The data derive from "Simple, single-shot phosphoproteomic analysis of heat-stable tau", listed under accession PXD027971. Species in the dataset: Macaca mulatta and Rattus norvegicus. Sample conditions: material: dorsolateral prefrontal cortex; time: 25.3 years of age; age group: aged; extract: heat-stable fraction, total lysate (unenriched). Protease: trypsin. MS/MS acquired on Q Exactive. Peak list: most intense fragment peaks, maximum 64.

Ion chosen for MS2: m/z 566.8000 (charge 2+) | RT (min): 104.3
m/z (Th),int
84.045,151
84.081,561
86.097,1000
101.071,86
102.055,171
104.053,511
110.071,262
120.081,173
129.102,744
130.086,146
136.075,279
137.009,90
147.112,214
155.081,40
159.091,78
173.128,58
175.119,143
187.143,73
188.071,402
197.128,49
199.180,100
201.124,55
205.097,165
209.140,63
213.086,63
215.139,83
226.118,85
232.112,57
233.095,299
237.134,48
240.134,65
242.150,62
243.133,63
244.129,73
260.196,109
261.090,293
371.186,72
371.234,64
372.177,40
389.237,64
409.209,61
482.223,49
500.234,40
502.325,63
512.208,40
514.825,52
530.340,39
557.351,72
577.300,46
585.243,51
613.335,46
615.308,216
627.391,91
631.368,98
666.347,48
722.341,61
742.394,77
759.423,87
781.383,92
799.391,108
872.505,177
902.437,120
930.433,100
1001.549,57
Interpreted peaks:
y1 147.112
y2 260.196
y3 389.237
y4 502.325
y5 631.368
y6 759.423
y7 872.505
y8 1001.549
b2 261.090
y1-18 129.102
y1-17 130.086
y6-17 742.394
a2 233.095
int(EIQ(+0.98)) 372.177
int(ELQE) 500.234
imm(E-18) 84.045
imm(K-17) 84.081
imm(L/I) 86.097
imm(Q) 101.071
imm(E) 102.055
imm(M) 104.053
Peptide: MELQEIQ(+0.98)LK
Conf.: possible, 50%
Alternatives: MEIQEIQ(+0.98)LK (possible, 50%)
I/L variants: identical fragment masses.
Precursor neutral mass: 1131.585 Da